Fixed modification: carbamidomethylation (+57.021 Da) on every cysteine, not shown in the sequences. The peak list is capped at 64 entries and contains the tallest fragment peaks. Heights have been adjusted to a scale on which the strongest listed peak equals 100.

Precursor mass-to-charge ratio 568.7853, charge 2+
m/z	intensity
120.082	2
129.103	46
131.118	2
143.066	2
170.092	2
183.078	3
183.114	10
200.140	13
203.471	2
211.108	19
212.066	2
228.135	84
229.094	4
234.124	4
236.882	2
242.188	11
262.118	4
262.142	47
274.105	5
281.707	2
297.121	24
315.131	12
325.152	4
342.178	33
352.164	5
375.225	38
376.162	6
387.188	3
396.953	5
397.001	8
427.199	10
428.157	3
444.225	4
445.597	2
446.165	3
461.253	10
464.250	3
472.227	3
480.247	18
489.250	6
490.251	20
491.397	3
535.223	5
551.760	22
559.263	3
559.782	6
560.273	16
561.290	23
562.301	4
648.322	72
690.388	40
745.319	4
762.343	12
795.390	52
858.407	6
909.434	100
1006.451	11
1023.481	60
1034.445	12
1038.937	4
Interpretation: INNFSADIKD
How sure: 99%
Formula: C49H77N13O18
Monoisotopic mass: 1135.5510 Da
Precursor mass error: +4.5 ppm
Matched intensity: 72%
From protein: Plastin-3 (PLS3, P13797)
Protein positions: 289-298
Residues whose order the peaks leave open: K9-D10
Annotated peaks: 120.082 = imm. F | 200.140 = a2 | 211.108 = b2-17 | 228.135 = b2 | 229.094 = internal NN | 234.124 = internal NF-28 | 242.188 = internal IK | 262.118 = internal NF | 262.142 = y2 | 274.105 = internal SAD | 325.152 = b3-17 | 342.178 = b3 | 375.225 = y3 | 376.162 = internal NNF | 387.188 = internal SADI | 461.253 = a4 | 489.250 = b4 | 490.251 = y4 | 559.782 = precursor-18(2+) | 560.273 = precursor-17(2+) | 561.290 = y5 | 648.322 = y6 | 745.319 = b7-17 | 762.343 = b7 | 795.390 = y7 | 858.407 = b8-17 | 909.434 = y8 | 1006.451 = y9-17 | 1023.481 = y9

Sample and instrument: Taxonomy: Homo sapiens. Fragmentation | HCD.